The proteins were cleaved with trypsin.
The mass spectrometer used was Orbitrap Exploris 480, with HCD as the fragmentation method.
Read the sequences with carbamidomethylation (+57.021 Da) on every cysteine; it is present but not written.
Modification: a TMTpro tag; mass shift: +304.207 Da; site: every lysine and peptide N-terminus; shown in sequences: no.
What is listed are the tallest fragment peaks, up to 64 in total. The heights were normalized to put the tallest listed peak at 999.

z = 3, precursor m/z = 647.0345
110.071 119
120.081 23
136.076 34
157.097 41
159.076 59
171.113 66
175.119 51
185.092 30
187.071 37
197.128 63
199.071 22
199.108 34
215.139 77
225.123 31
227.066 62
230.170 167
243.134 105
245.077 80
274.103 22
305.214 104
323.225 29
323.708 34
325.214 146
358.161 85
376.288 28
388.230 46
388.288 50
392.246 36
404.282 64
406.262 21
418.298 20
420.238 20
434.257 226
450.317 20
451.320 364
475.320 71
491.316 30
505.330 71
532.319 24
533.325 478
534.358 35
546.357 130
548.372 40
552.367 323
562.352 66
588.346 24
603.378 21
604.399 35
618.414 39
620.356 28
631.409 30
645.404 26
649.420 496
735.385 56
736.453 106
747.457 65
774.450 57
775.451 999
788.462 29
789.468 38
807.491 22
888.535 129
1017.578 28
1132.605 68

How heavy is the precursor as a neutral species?
Multiplying (m/z − 1.00728) by 3 gives a neutral mass of 1938.082 Da.

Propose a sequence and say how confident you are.
EVIEIEDASPTK - confident, 99%

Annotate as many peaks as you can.
157.097 → internal SP-CO
159.076 → internal AS
171.113 → internal PT-CO
185.092 → internal SP
187.071 → internal DA
199.108 → internal PT
215.139 → internal IE-CO
225.123 → internal IE-H2O
227.066 → internal ED-H2O
243.134 → internal IE
245.077 → internal ED
274.103 → internal DAS
305.214 → whole tag
325.214 → y3++
358.161 → internal IED
406.262 → a1+
434.257 → b1+
451.320 → y1+
505.330 → a2+
533.325 → b2+
534.358 → y2-H2O+
552.367 → y2+
618.414 → a3+
631.409 → y3-H2O+
649.420 → y3+
736.453 → y4+
747.457 → a4+
775.451 → b4+
807.491 → y5+
888.535 → b5+
1017.578 → b6+
1132.605 → b7+
Apparently also in the isolation window: SVEDAQDVSLALTQR [z=3] - y1+ 175.119, b2+ 491.316, y5+ 588.346, b3+ 620.356, b4+ 735.385, y7+ 788.462